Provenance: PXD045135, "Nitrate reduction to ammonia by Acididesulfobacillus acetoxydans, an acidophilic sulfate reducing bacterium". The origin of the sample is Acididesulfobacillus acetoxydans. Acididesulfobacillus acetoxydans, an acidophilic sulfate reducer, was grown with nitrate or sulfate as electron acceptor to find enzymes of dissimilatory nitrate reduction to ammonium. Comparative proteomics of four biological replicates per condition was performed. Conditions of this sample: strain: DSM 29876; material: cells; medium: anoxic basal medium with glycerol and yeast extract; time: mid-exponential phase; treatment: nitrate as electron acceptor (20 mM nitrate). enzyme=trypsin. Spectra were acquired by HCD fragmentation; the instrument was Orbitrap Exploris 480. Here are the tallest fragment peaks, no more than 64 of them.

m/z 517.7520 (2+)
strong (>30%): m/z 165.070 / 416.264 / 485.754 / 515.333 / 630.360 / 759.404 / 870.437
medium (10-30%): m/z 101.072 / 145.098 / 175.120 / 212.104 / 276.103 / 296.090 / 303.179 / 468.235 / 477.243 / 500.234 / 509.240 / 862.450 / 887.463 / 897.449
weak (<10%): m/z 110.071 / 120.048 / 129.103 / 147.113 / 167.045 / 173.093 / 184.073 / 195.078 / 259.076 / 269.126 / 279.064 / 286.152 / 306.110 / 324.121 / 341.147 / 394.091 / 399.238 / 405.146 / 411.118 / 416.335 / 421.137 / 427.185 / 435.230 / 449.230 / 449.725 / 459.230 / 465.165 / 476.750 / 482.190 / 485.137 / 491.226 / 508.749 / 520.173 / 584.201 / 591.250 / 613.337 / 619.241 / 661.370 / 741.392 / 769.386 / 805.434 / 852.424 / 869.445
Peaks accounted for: 175.120 is y1 +R; 303.179 is y2 +Q; 416.264 is y3 +L; 515.333 is y4 +V; 630.360 is y5 +D; 759.404 is y6 +E; 887.463 is y7 +Q; 276.103 is b2 +M[Oxidation]Q; 405.146 is b3 +E; 520.173 is b4 +D; 619.241 is b5 +V; 286.152 is y2-NH3; 399.238 is y3-NH3; 613.337 is y5-NH3; 741.392 is y6-H2O; 869.445 is y7-H2O; 870.437 is y7-NH3; 435.230 is y7-H2O++; 212.104 is b2-CH4SO; 259.076 is b2-NH3; 341.147 is b3-CH4SO; 120.048 is a1; 591.250 is a5; 485.754 is parent-CH4SO++; 508.749 is parent-H2O++; 509.240 is parent-NH3++; 101.072 is Q immonium
Candidates: {"M[Oxidation]QEDVLQR": "very strong, 99%"}
Mods: oxidation on M1
Chemical formula: C41H71N13O16S
Mass error: +3.1 ppm
Bonds covered: 7 of 7
Protein: Polyribonucleotide nucleotidyltransferase (pnp, A0A8S0WH99)
Species: Acididesulfobacillus acetoxydans
Neutral mass: 1033.489 Da
Order not shown by the fragments: none